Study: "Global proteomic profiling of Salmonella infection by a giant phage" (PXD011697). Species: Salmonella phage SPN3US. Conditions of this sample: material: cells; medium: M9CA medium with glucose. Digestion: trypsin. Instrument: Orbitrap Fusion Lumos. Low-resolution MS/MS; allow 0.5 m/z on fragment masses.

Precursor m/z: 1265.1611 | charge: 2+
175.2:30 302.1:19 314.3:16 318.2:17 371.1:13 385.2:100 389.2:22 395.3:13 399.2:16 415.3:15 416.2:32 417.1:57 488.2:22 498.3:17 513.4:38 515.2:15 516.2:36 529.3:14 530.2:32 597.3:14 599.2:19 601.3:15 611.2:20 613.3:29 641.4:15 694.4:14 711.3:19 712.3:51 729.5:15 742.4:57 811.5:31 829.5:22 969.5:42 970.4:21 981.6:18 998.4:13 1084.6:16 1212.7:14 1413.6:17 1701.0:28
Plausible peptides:
1) VN[Deamidated]SDVLTVSTVNSQDQVTQKPLR (high)
Formula: C106H181N31O40 | Mass error: -0.2 ppm | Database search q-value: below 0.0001 | Neutral mass: 2528.308 Da
Annotated peaks: 175.2 y1, 385.2 y3, 513.4 y4, 641.4 y5, 742.4 y6, 969.5 y8, 1084.6 y9, 1212.7 y10, 1701.0 y15, 302.1 b3, 417.1 b4, 516.2 b5, 829.5 b8, 399.2 b4-H2O, 498.3 b5-H2O, 611.2 b6-H2O, 712.3 b7-H2O, 811.5 b8-H2O, 389.2 a4, 488.2 a5, 601.3 a6, 970.4 y8 iso1